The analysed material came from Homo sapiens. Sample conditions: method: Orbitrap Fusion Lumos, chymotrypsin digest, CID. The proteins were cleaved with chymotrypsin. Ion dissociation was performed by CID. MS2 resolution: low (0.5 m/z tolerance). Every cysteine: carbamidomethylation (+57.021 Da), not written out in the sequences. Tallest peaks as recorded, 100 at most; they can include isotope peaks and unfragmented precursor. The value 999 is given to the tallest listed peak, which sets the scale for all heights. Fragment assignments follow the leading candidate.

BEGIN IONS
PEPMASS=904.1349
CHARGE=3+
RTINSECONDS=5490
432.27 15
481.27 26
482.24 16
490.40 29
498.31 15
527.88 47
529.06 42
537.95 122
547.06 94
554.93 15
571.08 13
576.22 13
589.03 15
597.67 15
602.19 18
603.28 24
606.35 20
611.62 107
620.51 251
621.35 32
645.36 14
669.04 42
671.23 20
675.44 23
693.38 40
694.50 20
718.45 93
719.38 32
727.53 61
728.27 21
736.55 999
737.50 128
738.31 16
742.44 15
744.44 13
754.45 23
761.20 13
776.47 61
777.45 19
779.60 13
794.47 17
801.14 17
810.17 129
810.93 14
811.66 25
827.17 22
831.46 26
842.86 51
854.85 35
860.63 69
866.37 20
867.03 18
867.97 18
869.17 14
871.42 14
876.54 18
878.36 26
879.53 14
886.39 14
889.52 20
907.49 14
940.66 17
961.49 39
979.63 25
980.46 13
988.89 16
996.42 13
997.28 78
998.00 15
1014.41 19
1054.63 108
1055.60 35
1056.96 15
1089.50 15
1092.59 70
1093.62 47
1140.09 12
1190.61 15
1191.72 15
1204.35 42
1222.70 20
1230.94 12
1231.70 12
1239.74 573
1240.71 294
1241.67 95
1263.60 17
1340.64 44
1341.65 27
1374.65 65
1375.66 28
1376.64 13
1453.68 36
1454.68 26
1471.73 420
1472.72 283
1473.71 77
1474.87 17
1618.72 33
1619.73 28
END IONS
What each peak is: 537.95 = y9-H2O 2+; 547.06 = y9 2+; 620.51 = y10 2+; 675.44 = b6; 736.55 = b12 2+; 810.17 = b13 2+; 831.46 = b7; 860.63 = b14 2+; 1092.59 = y9; 1093.62 = y9 13C; 1239.74 = y10; 1240.71 = y10 13C; 1471.73 = b12; 1472.72 = b12 13C; 1618.72 = b13; 1619.73 = b13 13C
Match: KTKMGERQRAREM(+15.99)TEVLPSQRY, tentative / VQRLLNSGGAMEFTICKSDIVTRD, doubtful / KTKM(+15.99)GERQRAREMTEVLPSQRY, doubtful
Precursor neutral mass: 2709.383 Da